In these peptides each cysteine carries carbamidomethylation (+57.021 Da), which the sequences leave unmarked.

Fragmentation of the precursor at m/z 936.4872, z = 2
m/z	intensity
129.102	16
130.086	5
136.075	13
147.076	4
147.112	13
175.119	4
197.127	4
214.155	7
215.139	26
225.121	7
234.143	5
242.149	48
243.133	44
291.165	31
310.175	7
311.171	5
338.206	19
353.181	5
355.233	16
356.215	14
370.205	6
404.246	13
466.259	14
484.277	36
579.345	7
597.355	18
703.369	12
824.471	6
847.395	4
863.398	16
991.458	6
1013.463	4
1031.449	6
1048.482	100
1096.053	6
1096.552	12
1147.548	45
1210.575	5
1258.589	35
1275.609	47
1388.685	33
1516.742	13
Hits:
#1 EIIQIQVGQCGNQIGSK (0.99)
Mods: only the fixed ones | Precursor mass error: +1.5 ppm | Share of listed intensity explained: 89% | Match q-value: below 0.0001 | Protein's organism: Nasonia vitripennis | Order taken from the database: E1-I2, G11-Q13
Marked peaks: 129.102 (y(1)-18); 130.086 (y(1)-17); 147.112 (y(1)); 214.155 (int IQ-28); 215.139 (a(2)); 225.121 (b(2)-18); 234.143 (y(2)); 242.149 (int IQ); 243.133 (b(2)); 291.165 (y(3)); 338.206 (b(3)-18); 355.233 (int IIQ); 356.215 (b(3)); 370.205 (int QIQ); 404.246 (y(4)); 466.259 (b(4)-18); 484.277 (b(4)); 579.345 (b(5)-18); 597.355 (b(5)); 703.369 (y(7)); 863.398 (y(8)); 991.458 (y(9)); 1031.449 (y(10)-17); 1048.482 (y(10)); 1147.548 (y(11)); 1258.589 (y(12)-17); 1275.609 (y(12)); 1388.685 (y(13)); 1516.742 (y(14))

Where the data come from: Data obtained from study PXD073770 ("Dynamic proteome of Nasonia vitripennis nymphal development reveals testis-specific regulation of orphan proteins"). Material from Nasonia vitripennis was analysed. Protease: trypsin. Acquisition was done on Q Exactive HF.